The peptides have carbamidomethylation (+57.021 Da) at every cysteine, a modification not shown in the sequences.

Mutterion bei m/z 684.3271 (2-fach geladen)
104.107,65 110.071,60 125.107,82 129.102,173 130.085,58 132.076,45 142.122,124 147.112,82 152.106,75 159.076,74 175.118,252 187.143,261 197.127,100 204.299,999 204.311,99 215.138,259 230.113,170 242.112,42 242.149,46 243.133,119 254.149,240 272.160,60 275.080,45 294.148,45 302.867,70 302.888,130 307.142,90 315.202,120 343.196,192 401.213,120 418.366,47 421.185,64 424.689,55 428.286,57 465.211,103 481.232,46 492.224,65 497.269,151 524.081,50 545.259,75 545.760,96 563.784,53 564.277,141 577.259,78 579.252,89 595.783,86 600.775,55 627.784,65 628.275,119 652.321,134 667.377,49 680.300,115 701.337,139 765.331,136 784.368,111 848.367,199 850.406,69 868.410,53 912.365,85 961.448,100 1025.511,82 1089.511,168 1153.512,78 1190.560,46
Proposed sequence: LTGAIM[Oxidation]HYGNM[Oxidation]K, probability 99%
Mods: oxidation on M6 and oxidation on M11
Formula: C58H94N16O18S2
Precursor error: +1.7 ppm
Share of listed intensity explained: 52%
Bonds covered: 10 of 11
Taxon: Mus musculus
Order taken from the database: G9-N10
Peak identities:
110.071: immonium H
129.102: y1-18
130.085: y1-17
147.112: y1
187.143: a2
197.127: b2-18
215.138: b2
230.113: int. TGA
242.149: int. GAI
254.149: b3-18
272.160: b3
294.148: y2
315.202: a4
343.196: b4
401.213: y4-64
465.211: y4
545.259: y10-64^2
545.760: y10-64^2 iso1
564.277: y5-64
577.259: y10^2
595.783: y11-64^2
627.784: y11^2
628.275: y5
652.321: prec-64^2
701.337: y6-64
765.331: y6
848.367: y7-64
912.365: y7
961.448: y8-64
1089.511: y10-64
1153.512: y10
1190.560: y11-64

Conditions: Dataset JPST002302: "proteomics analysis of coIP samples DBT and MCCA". Species sampled: Mus musculus. The proteins underwent trypsin digestion. Peptides were fragmented with HCD and the spectra were recorded on Q Exactive.